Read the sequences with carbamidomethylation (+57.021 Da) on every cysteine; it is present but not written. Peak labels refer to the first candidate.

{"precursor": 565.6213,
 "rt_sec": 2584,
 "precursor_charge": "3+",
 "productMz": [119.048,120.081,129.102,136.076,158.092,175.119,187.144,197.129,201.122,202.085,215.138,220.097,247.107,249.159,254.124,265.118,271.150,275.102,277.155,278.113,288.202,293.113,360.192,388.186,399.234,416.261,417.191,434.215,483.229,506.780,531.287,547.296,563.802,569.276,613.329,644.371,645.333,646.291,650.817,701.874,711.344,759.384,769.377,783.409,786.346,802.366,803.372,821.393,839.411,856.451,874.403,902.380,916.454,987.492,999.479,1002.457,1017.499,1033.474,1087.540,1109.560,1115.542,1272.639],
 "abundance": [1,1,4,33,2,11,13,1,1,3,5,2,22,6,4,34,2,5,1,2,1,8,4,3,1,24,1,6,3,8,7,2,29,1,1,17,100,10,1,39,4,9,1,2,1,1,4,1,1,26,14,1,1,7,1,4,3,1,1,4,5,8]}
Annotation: 136.08 = immonium Y | 158.09 = y1-NH3 | 175.12 = y1 | 249.16 = int YI-CO | 265.12 = a2 | 271.15 = int NR | 275.10 = b2-H2O | 277.16 = int YI | 278.11 = int YN | 288.20 = y2 | 293.11 = b2 | 388.19 = b3-H2O | 399.23 = y3-NH3 | 416.26 = y3 | 434.22 = int YNR | 483.23 = int NRPD | 506.78 = y8^2 | 531.29 = y4 | 547.30 = int IYNR | 563.80 = y9^2 | 644.37 = y5 | 645.33 = y10^2 | 701.87 = y11^2 | 783.41 = y12^2 | 821.39 = b6-H2O | 839.41 = b6 | 856.45 = y7 | 1033.47 = b8-H2O | 1109.56 = y9-NH3 | 1272.64 = y10-NH3
Sequence: EYIYNRPDIDQLR
Chance of being right: 99%
Modifications: none
Theoretical neutral mass: 1693.8424 Da
Mass error: -0.2 ppm
Bonds covered: 11 of 12
Protein match: catechol O-methyltransferase (SMACR_03043, A0A8S8ZNT0)
Protein positions: 32-44
Termini: one end was not made by the enzyme
Residues the ladder does not order: P7-D8

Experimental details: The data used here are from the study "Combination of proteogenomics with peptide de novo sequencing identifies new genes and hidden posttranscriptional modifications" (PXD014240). The sample was sourced from Sordaria macrospora. Recorded for this sample: strain: R19027 (wild type); genotype: wild type; genome: PRJNA391581; material: mycelium; time: 7 days; medium: BMM liquid medium; method: trypsin digestion, pH 8. Enzyme used for proteolysis: trypsin.